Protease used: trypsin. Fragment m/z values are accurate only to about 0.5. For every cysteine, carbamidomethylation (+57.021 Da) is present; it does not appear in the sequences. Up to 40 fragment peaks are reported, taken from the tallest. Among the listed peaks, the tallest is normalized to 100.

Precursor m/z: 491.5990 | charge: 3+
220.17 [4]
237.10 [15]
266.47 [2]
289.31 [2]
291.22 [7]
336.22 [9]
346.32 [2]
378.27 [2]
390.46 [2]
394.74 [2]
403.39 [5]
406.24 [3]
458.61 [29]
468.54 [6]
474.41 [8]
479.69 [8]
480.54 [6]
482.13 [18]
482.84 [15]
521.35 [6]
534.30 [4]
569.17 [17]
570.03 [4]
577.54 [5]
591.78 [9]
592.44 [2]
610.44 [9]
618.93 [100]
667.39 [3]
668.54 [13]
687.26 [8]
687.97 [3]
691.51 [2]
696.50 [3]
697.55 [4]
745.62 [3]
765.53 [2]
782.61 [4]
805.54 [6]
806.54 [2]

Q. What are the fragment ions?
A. 291.22: y_2 +K(+8)K(+8); 406.24: y_3 +D; 521.35: y_4 +D; 668.54: y_5 +F; 782.61: y_6 +N; 569.17: y_9++ +LQN; 618.93: y_10++ +V; 458.61: y_11+++ +H; 237.10: b_2 +VH; 336.22: b_3 +V; 577.54: b_5 +LQ; 691.51: b_6 +N; 346.32: b_6++; 805.54: b_7 +N; 403.39: b_7++; 534.30: b_9++ +FD; 591.78: b_10++ +D; 806.54: b_7 M+1

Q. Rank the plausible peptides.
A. VHVLQNNFDDK(+8)K(+8) (0.99)

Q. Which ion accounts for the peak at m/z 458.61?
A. The m/z 458.61 peak is y_11+++, meaning the last 11 residues (HVLQNNFDDKK), charge 3+.

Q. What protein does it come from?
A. Uncharacterized protein (NWMN_1497, A0A0H3K8F9), residues 48 to 59.

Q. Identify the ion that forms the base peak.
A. The peak at m/z 618.93 is y_10++: the last 10 residues (VLQNNFDDKK), charge 2+.